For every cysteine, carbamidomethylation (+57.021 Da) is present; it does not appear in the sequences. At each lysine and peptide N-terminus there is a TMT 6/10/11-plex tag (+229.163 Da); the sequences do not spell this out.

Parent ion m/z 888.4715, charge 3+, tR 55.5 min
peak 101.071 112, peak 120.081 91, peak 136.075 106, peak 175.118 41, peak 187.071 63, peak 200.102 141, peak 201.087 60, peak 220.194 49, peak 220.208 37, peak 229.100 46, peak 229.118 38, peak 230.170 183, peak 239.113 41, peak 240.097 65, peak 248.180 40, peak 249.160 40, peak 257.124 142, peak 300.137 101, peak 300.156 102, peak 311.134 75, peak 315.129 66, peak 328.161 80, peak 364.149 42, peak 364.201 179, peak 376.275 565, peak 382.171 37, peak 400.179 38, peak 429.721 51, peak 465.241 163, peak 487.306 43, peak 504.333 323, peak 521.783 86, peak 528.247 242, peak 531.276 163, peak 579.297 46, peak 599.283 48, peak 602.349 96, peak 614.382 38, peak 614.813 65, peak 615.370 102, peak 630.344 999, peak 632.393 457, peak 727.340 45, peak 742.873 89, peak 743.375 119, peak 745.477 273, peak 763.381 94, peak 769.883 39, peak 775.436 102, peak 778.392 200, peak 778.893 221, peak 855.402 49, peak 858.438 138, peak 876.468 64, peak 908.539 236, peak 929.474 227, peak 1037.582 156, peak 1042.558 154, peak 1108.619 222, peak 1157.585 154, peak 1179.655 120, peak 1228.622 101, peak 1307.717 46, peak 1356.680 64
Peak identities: 376.275 (y1), 504.333 (y2), 632.393 (y3), 745.477 (y4), 908.539 (y5), 1037.582 (y6), 1108.619 (y7), 1179.655 (y8), 1307.717 (y9), 531.276 (b3), 630.344 (b4), 858.438 (b6), 929.474 (b7), 1042.558 (b8), 1157.585 (b9), 1228.622 (b10), 1356.680 (b11), 487.306 (y2-NH3), 614.382 (y3-H2O), 615.370 (y3-NH3), 602.349 (a4), 187.071 (int(DA)), 200.102 (int(AQ)), 201.087 (int(AE)), 229.100 (int(PM)), 229.118 (int(LD)), 257.124 (int(QQ)), 300.137 (int(PMA)), 300.156 (int(ALD)), 315.129 (int(DAQ)), 328.161 (int(AQQ)), 364.149 (int(AEY)), 400.179 (int(QAAE)), 528.247 (int(PMALD)), 599.283 (int(PMALDA)), 101.071 (Imm-Q), 120.081 (Imm-F), 136.075 (Imm-Y), 230.170 (tag ion)
Peptide call: D(-h2o)GFVPMALDAQQAAEYIQQK - probable, 85%
Mods: dehydration on D1; Formula: C114[13C]8H189N27[15N]2O35S; Calculated monoisotopic mass: 2662.3831 Da; Precursor mass error: +3.6 ppm; Explained intensity: 76%; Source protein: Tripartite tricarboxylate transporter substrate binding protein (DQK91_02530, A0A6P1ZLY3); Protein positions: 284-303; Taxon: Oceanidesulfovibrio marinus

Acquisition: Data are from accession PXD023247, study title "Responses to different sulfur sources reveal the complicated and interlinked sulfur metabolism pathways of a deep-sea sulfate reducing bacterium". Sample: Oceanidesulfovibrio marinus. Sample conditions: run type: fraction series; strain: CS1; material: cells. The protease used was trypsin. Run on Q Exactive Plus, fragmented with HCD.